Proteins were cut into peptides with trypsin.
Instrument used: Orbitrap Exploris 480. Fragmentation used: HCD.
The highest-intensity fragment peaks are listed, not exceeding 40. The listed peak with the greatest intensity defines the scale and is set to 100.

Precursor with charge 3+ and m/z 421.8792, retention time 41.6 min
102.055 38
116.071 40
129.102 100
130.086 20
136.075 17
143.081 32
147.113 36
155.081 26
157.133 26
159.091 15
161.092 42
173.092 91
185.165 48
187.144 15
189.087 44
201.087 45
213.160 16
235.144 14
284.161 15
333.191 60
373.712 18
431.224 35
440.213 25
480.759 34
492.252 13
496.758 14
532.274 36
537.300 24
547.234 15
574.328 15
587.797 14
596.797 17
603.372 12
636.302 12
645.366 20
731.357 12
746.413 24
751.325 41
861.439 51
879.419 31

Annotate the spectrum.
| m/z | ion |
|---|---|
| 102.055 | E immonium |
| 129.102 | y1-H2O |
| 130.086 | y1-NH3 |
| 147.113 | y1 |
| 159.091 | W immonium |
| 173.092 | a2 |
| 201.087 | b2 |
| 333.191 | y2 |
| 440.213 | y7^2 |
| 496.758 | y8^2 |
| 532.274 | y9^2 |
| 596.797 | y10^2 |
| 636.302 | y5 |
| 751.325 | y6 |
| 879.419 | y7 |

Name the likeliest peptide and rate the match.
AEALKDSTDWK (prob. 99%)
Probably co-isolated: STLVDTAGRVDK, charge 3, m/z 421.23; its peaks: b2 189.087, y5 574.328, y6 645.366, y7 746.413, y8 861.439